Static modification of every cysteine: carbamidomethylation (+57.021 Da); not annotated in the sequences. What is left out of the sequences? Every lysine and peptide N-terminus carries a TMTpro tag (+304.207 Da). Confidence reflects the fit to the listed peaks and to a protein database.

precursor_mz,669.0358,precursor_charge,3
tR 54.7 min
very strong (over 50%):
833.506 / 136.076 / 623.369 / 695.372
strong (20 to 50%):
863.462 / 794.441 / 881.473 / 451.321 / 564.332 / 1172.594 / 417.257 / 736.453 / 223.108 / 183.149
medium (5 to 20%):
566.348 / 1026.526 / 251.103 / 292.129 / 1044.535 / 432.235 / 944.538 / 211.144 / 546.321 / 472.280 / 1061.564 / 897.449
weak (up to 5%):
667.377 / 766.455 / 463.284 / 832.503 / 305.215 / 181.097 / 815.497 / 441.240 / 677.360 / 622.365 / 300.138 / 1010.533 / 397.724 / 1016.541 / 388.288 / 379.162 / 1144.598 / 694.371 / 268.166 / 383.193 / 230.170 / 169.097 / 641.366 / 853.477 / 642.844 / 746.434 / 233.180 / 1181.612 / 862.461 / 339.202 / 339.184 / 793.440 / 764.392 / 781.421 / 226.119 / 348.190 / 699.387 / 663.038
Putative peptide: GTTMVSYQPLGDK
Confidence in the match: near certain
Mods: only the fixed ones; Precursor error: +0.4 ppm; Explained intensity: 89%; Backbone bonds with an ion: 11 of 12; Protein match: Glutamate decarboxylase 2 (Gad2, P48320); Residues: 541-553; Peptide ends: one end was not made by the enzyme; Residues the ladder does not order: G1-T2
Identified fragments: y5 = 833.506, imm(Y) = 136.076, y3 = 623.369, b4 = 695.372, b6-18 = 863.462, b5 = 794.441, b6 = 881.473, y1 = 451.321, b3 = 564.332, b8 = 1172.594, y5^2+ = 417.257, y4 = 736.453, internal-SY-28 = 223.108, internal-PL-28 = 183.149, y2 = 566.348, b7-18 = 1026.526, internal-SY = 251.103, internal-YQ = 292.129, b7 = 1044.535, y6-17 = 944.538, internal-PL = 211.144, b3-18 = 546.321, y6-18^2+ = 472.280, a4 = 667.377, b2 = 463.284, cleaved tag = 305.215, y5-18 = 815.497, b4-18 = 677.360, a7 = 1016.541, internal-SYQ = 379.162, a8 = 1144.598, internal-PLG = 268.166, internal-PLGD = 383.193, a6 = 853.477, internal-QPL = 339.202, internal-QP = 226.119, prec-18^3+ = 663.038

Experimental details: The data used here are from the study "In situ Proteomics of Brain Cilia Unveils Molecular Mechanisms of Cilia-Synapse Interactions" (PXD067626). Species sampled: Mus musculus. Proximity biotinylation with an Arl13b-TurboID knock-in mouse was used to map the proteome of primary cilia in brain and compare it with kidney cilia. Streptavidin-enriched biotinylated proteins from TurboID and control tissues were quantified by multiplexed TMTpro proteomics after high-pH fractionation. Conditions of this sample: extract: streptavidin-enriched biotinylated proteins; fraction: fraction 7. Proteins were cut into peptides with trypsin. Spectra were acquired by HCD fragmentation.